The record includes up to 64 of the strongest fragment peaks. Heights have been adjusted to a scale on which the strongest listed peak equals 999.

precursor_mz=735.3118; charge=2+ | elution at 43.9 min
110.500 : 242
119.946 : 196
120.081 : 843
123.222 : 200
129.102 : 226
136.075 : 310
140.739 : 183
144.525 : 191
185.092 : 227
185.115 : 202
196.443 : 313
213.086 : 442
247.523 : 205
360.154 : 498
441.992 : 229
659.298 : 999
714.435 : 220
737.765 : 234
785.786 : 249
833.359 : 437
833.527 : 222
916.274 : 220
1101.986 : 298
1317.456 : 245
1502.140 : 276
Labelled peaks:
ion	m/z
y6	659.298
y8	833.359
b2	213.086
b3	360.154
y1-H2O	129.102
a2	185.092
imm. F	120.081
imm. Y	136.075
Likeliest peptide: DPFYNSSPADNDK
How sure: 90%
PTMs: none; Calculated monoisotopic mass: 1468.6107 Da; Explained intensity: 50%; Backbone bonds with an ion: 4 of 12; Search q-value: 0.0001; Species: Sparus aurata; Residues the ladder does not order: D1-P2, Y4-N5, P8-K13

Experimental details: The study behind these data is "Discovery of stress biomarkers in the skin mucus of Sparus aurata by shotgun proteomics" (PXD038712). Source species: Sparus aurata. Sample conditions: material: skin mucus; treatment: hypoxia. The digest was prepared with trypsin. Source instrument: Q Exactive.